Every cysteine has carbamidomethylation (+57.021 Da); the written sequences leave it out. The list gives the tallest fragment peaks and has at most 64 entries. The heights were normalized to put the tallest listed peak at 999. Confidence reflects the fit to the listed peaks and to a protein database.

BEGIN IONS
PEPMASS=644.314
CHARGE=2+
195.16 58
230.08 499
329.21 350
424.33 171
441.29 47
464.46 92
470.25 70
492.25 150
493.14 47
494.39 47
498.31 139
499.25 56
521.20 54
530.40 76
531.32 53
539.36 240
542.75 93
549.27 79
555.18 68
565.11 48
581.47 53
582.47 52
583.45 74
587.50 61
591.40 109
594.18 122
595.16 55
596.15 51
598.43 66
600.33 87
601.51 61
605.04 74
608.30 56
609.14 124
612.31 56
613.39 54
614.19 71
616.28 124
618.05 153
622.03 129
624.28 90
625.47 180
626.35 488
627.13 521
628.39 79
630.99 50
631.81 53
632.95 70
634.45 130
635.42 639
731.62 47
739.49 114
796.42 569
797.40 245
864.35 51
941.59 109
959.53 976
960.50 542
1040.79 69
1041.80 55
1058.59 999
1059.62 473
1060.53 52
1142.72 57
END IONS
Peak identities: 424.33 y3; 539.36 y4; 739.49 y6; 796.42 y7; 959.53 y8; 1058.59 y9; 594.18 y10(2+); 230.08 b2; 329.21 b3; 492.25 b4; 549.27 b5; 864.35 b8; 941.59 y8-H2O; 464.46 a4; 635.42 precursor-H2O(2+); 493.14 b4 isotope; 797.40 y7 isotope; 960.50 y8 isotope; 1059.62 y9 isotope
Putative IDs:
* TQVYGTVDYNK | 99%
PTMs: none
Calculated monoisotopic mass: 1286.6143 Da
Matched intensity: 60%

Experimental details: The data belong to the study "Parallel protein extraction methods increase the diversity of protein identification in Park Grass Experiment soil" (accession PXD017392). The sample: organism: uncultivated soil bacteria; material: soil (bacterial protein); setting: grassland soil, untreated control area, 5-10 cm depth. Digestion protease: trypsin. Instrument for these spectra: LTQ Orbitrap. Fragment masses are of low resolution, good to about 0.5 m/z.